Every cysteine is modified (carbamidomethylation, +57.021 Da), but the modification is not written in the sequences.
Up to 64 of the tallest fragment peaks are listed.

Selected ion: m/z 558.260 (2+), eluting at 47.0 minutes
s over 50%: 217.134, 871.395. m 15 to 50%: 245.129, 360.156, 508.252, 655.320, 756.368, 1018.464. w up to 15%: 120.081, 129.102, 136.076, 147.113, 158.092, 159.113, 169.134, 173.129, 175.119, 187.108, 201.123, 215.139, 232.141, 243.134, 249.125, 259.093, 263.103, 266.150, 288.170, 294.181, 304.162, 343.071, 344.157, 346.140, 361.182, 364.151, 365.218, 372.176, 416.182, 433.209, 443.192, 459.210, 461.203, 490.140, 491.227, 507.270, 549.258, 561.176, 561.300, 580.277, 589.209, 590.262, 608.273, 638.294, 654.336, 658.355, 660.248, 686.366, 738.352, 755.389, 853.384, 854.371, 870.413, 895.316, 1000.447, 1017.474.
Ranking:
#1 PFDTFFGQ(deam)R	99%
Modified residues: deamidation on Q8 | Molecular formula: C53H70N12O15 | Matched intensity: 87% | Protein: DnaJ homolog subfamily B member 1 (DNAJB1, P25685) | Organism: Homo sapiens | Stretches of unproven order: none
Annotation:
y1	175.119
y2	304.162
y3	361.182
y4	508.252
y5	655.320
y6	756.368
y7	871.395
y8	1018.464
b2	245.129
b3	360.156
b4	461.203
b5	608.273
y1-NH3	158.092
y3-NH3	344.157
y4-NH3	491.227
y5-NH3	638.294
y6-H2O	738.352
y7-H2O	853.384
y7-NH3	854.371
y8-H2O	1000.447
b4-H2O	443.192
b5-H2O	590.262
a2	217.134
a4	433.209
a5	580.277
precursor-H2O²⁺	549.258
TF internal	249.125
FD internal	263.103
FDT-H2O internal	346.140
FDT internal	364.151
immonium F	120.081

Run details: In terms of species, the sample is from Homo sapiens. The spectra were recorded with HCD fragmentation.